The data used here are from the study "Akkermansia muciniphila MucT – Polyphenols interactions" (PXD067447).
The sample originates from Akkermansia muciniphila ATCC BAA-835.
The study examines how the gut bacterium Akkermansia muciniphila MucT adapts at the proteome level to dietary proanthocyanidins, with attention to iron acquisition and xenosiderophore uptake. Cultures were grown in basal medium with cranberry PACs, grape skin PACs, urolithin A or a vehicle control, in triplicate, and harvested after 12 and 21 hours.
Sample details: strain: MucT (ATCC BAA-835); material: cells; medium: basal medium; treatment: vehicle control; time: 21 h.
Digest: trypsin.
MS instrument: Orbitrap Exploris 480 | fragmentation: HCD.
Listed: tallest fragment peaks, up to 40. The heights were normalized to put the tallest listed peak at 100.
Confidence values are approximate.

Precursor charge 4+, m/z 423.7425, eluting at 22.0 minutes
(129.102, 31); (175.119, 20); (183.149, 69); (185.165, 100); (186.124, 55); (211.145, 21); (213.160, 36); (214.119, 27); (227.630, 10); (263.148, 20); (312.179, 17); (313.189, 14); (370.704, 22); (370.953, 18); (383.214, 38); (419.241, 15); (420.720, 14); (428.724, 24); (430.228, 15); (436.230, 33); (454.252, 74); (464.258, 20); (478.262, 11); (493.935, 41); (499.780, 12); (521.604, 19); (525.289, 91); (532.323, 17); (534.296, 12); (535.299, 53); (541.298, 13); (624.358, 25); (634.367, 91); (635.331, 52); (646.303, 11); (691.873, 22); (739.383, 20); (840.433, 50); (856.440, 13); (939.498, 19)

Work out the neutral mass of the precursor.
Evaluating 4 × (m/z − 1.00728) gives 1690.941 Da.

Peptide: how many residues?
Number of residues: 16.

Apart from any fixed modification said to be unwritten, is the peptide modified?
Negative.

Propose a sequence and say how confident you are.
VLPISDKVTDVAAAHR - 0.99

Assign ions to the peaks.
175.119 [y_1], 183.149 [internal-LP-CO], 185.165 [a_2], 211.145 [internal-LP], 213.160 [b_2], 214.119 [internal-AAA], 227.630 [y_4++], 263.148 [y_5++], 312.179 [y_2], 313.189 [internal-VAAA], 370.704 [y_14++++], 370.953 [y_14++++ iso1], 383.214 [y_3], 419.241 [p-H2O++++], 420.720 [y_8++], 430.228 [internal-SDKV], 454.252 [y_4], 493.935 [y_14+++], 525.289 [y_5], 541.298 [internal-PISDK], 624.358 [y_6], 635.331 [y_12++], 691.873 [y_13++], 739.383 [y_7], 840.433 [y_8], 939.498 [y_9]